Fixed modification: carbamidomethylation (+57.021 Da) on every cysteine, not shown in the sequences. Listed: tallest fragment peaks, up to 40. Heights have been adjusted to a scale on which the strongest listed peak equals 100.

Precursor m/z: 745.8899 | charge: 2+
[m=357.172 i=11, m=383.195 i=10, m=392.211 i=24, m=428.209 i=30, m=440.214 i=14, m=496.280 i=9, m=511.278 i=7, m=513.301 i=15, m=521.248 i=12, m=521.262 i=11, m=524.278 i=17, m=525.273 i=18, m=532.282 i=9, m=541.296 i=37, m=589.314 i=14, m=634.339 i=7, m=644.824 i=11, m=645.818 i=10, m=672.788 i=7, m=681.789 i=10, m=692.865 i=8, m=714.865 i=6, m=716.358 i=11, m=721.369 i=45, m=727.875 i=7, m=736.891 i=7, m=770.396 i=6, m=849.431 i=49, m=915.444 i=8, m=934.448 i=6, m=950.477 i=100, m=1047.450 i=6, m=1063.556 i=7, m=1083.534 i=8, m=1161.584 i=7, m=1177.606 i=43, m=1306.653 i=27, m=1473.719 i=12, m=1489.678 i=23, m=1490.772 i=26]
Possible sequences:
  AIENLTQSIEGTSK (prob. 0.99)
Calculated monoisotopic mass: 1489.7624 Da
Cleavages seen: 9 of 13
From protein: Protein involved in gliding motility SprD (SAMN05444388_108159, A0A1M5RII7)
Residues: 1255-1268
Precursor neutral mass: 1489.765 Da
Assigned peaks: y4 (392.21), b4 (428.21), a5 (513.30), y5 (521.26), b5-NH3 (524.28), y10^2 (532.28), b5 (541.30), y11^2 (589.31), y6 (634.34), y12-H2O^2 (644.82), y7 (721.37), parent-H2O^2 (736.89), b7 (770.40), y8 (849.43), y9 (950.48), y10 (1063.56), y11 (1177.61), y12 (1306.65), parent (1490.77)

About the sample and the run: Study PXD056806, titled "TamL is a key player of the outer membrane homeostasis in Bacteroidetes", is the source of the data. Sample species: Flavobacterium johnsoniae. Sample details: medium: CYE medium. Proteins were digested with trypsin. Spectrometer: timsTOF Pro.